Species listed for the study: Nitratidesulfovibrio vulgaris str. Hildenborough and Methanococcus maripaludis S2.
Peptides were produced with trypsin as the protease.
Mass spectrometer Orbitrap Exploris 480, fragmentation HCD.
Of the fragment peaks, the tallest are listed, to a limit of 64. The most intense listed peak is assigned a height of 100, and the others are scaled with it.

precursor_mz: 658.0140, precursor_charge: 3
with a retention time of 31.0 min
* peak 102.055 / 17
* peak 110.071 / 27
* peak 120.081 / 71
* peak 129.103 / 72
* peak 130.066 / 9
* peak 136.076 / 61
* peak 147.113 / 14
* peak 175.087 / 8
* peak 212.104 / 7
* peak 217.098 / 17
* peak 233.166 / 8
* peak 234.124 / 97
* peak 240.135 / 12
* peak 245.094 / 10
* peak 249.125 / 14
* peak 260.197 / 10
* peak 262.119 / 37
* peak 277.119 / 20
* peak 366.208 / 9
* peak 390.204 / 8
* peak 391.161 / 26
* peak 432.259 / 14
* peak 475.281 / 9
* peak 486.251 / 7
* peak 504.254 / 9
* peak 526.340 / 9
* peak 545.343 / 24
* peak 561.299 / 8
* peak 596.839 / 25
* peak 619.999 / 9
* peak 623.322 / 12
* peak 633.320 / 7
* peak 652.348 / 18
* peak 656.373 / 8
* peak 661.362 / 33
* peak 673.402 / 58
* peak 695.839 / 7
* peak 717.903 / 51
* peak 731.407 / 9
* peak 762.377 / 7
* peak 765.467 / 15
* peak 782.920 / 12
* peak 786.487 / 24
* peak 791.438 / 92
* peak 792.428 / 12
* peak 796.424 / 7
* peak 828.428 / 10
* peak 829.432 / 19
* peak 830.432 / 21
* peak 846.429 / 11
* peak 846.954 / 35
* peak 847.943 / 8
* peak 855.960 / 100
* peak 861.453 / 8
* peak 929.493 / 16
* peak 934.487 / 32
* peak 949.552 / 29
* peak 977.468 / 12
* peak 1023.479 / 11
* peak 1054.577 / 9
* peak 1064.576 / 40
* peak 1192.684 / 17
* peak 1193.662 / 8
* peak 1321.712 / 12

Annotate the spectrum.
147.11 -> y(1)+ | 432.26 -> y(3)+ | 545.34 -> y(4)+ | 673.40 -> y(5)+ | 786.49 -> y(6)+ | 949.55 -> y(7)+ | 475.28 -> y(7)++ | 1064.58 -> y(8)+ | 1192.68 -> y(9)+ | 596.84 -> y(9)++ | 1321.71 -> y(10)+ | 661.36 -> y(10)++ | 717.90 -> y(11)++ | 791.44 -> y(12)++ | 855.96 -> y(13)++ | 929.49 -> y(14)++ | 620.00 -> y(14)+++ | 262.12 -> b(2)+ | 391.16 -> b(3)+ | 1023.48 -> b(8)+ | 129.10 -> y(1)-H2O+ | 656.37 -> y(5)-NH3+ | 782.92 -> y(12)-NH3++ | 846.95 -> y(13)-H2O++ | 245.09 -> b(2)-NH3+ | 762.38 -> b(12)-NH3++ | 234.12 -> a(2)+ | 249.13 -> internal FE-CO | 277.12 -> internal FE | 390.20 -> internal EFL | 102.06 -> immonium E | 120.08 -> immonium F | 136.08 -> immonium Y

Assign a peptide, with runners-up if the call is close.
NFEFLEKDYIQIREK
Conf.: 99%